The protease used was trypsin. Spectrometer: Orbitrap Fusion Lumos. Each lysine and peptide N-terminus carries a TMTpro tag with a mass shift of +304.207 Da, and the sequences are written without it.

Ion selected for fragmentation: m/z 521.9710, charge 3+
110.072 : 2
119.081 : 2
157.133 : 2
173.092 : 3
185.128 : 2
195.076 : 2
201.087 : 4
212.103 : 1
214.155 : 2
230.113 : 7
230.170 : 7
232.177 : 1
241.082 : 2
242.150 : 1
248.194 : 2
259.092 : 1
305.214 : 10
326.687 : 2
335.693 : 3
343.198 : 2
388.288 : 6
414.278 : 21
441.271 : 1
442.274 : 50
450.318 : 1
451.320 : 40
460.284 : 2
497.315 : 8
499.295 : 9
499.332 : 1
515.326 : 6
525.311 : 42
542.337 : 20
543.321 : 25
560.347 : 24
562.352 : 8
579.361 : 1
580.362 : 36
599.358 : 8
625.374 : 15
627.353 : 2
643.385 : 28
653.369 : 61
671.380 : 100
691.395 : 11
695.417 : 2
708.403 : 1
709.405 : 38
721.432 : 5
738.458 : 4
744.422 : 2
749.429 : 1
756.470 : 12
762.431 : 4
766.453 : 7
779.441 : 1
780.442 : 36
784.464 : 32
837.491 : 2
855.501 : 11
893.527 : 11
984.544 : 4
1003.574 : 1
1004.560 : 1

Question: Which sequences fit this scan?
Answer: HTQLAEEK, secure

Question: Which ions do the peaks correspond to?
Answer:
b3 671.380
b3-H2O 653.369
b1 442.274
b2-H2O 525.311
y1 451.320
y3 709.405
y4 780.442
y2 580.362
b4 784.464
a3 643.385
b2 543.321
a1 414.278
a4 756.470
y3-H2O 691.395
b5 855.501
y5 893.527
cleaved tag 305.214
y2-H2O 562.352
TQ internal 230.113
b4-H2O 766.453
a2 515.326
b6 984.544
y4-H2O 762.431
AE internal 201.087
AE-CO internal 173.092
LA internal 185.128
b5-H2O 837.491
EE-H2O internal 241.082
QL-CO internal 214.155
imm. H 110.072
TQL internal 343.198
LA-CO internal 157.133
TQ-H2O internal 212.103
QL internal 242.150
EE internal 259.092
y6-H2O 1003.574
y6-NH3 1004.560

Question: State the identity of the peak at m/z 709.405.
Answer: m/z: 709.405 | Ion: y3 | Description: the last 3 residues (EEK), charge 1+